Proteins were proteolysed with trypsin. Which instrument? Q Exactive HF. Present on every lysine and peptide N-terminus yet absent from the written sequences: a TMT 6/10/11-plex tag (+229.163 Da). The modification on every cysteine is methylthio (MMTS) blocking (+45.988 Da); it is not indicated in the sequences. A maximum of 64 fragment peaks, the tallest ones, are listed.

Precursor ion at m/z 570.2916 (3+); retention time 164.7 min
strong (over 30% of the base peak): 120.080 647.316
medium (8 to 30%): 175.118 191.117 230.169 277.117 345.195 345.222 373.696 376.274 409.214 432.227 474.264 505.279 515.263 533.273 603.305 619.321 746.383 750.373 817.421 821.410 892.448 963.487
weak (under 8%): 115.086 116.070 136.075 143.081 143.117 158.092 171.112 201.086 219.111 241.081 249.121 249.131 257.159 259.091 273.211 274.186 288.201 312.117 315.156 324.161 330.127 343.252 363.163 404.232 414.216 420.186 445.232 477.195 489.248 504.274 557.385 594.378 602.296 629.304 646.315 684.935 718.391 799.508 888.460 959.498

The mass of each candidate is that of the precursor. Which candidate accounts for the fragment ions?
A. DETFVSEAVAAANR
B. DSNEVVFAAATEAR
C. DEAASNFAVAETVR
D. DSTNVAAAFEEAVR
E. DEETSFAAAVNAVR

D
Matched b and y ions: 4 for A, 3 for B, 4 for C, 17 for D and 4 for E.

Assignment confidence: 99%
Peak identities: b4 at 647.316; F immonium at 120.080; y6 at 750.373; y8 at 892.448; cleaved tag at 230.169; b5 at 746.383; y7 at 821.410; y5 at 603.305; y1 at 175.118; b3 at 533.273; b1 at 345.195; a4 at 619.321; y4 at 474.264; b2 at 432.227; b3-H2O at 515.263; y9 at 963.487; b6 at 817.421; FE internal at 277.117; a3 at 505.279; AF-CO internal at 191.117; y3 at 345.222; a5 at 718.391; FE-CO internal at 249.121; AA-CO internal at 115.086; a2 at 404.232; VA-CO internal at 143.117; y1-NH3 at 158.092; AA internal at 143.081; AF internal at 219.111; b7 at 888.460; b4-H2O at 629.304; EEA-H2O internal at 312.117; b8 at 959.498; EE internal at 259.091; y2-NH3 at 257.159; EE-H2O internal at 241.081; EA internal at 201.086; AFEE internal at 477.195; VA internal at 171.112; EEA internal at 330.127; b2-H2O at 414.216; y2 at 274.186